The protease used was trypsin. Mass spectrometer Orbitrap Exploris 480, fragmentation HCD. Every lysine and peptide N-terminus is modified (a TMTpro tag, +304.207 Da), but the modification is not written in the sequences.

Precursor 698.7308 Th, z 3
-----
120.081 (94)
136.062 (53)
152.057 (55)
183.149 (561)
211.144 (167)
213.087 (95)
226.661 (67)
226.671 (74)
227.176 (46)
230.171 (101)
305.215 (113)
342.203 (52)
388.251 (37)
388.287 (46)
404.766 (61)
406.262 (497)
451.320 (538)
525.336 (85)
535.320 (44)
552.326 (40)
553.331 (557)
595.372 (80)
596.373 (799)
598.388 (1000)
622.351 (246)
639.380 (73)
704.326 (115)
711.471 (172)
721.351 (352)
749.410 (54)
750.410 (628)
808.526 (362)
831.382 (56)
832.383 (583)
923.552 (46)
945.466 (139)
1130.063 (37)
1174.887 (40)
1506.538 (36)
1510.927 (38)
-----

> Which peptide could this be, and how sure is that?
TFC(+47.98)QLILDPIFK (prob. 0.90)

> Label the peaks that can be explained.
598.388: y2; 832.383: b4; 183.149: int. PI-CO; 553.331: b2; 451.320: y1; 406.262: b1; 808.526: y4; 711.471: y3; 211.144: int. PI; 945.466: b5; 704.326: b3; 305.215: whole tag; 213.087: int. DP; 120.081: Imm-F; 525.336: a2; 404.766: y4^2; 342.203: int. ILD; 227.176: int. LI; 923.552: y5; 535.320: b2-H2O

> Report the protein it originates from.
Elongation factor 2 (EEF2, P13639), residues 288 to 299.

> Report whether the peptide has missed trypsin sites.
No.

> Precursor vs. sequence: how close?
The theoretical m/z is 698.7315, which gives an error of -1.1 ppm.

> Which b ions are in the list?
b1, b2, b3, b4 and b5.